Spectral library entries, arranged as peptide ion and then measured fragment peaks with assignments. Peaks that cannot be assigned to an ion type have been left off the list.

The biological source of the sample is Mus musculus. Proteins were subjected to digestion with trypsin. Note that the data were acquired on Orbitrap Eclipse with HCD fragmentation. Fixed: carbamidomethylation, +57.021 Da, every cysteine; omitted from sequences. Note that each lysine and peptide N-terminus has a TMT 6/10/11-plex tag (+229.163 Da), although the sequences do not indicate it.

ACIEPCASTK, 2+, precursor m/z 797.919
133.043	66 (imm(C(cam)))
230.096	42 (internal PC-CO)
230.170	999 (cleaved tag)
258.091	106 (internal PC)
273.212	209 (a1)
301.207	307 (b1)
329.128	68 (internal PCA)
376.276	220 (y1)
433.243	312 (a2)
461.238	634 (b2)
477.323	97 (y2)
546.327	253 (a3)
564.355	122 (y3)
574.321	182 (b3)
635.392	87 (y4)
675.369	143 (a4)
703.364	304 (b4)
795.422	52 (y5)
892.474	282 (y6)
1003.498	46 (y7-H2O)
1021.518	45 (y7)
Match probability: 99%

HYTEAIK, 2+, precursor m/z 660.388
110.071	80 (imm(H))
230.170	999 (cleaved tag)
231.097	21 (internal TE)
339.234	146 (a1)
367.229	225 (b1)
376.275	263 (y1)
489.359	79 (y2)
502.297	40 (a2)
530.292	71 (b2)
560.396	86 (y3)
631.339	53 (b3)
689.438	39 (y4)
732.387	41 (a4)
760.382	107 (b4)
790.485	57 (y5)
803.424	21 (a5)
831.419	60 (b5)
953.548	59 (y6)
Match probability: 99%

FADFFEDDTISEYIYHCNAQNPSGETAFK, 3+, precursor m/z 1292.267
110.071	342 (imm(H))
120.081	208 (imm(F))
136.076	233 (imm(Y))
217.082	80 (internal DT)
230.170	999 (cleaved tag)
273.134	61 (internal YH-CO)
275.081	75 (internal CN)
298.097	108 (internal HC)
301.129	163 (internal YH)
346.118	85 (internal CNA)
349.243	147 (a1)
371.155	79 (internal PSGE)
376.275	383 (y1)
377.238	266 (b1)
448.275	130 (b2)
461.159	77 (internal YHC)
523.344	190 (y2)
563.302	744 (b3)
594.381	140 (y3)
695.428	151 (y4)
710.370	303 (b4)
829.442	88 (a5)
857.438	314 (b5)
881.491	94 (y6)
986.480	168 (b6)
1065.574	256 (y8)
1101.507	154 (b7)
1216.532	267 (b8)
1299.566	111 (b9-H2O)
1317.579	151 (b9)
Match probability: 99%

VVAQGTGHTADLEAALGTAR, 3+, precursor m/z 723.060
110.071	470 (imm(H))
175.119	214 (y1)
230.170	999 (cleaved tag)
301.244	73 (a1)
329.238	122 (b1)
428.307	105 (b2)
499.344	104 (b3)
627.402	71 (b4)
659.383	83 (y7)
785.471	66 (b6)
842.492	111 (b7)
901.508	98 (y9)
1087.571	75 (y11)
Match probability: 99%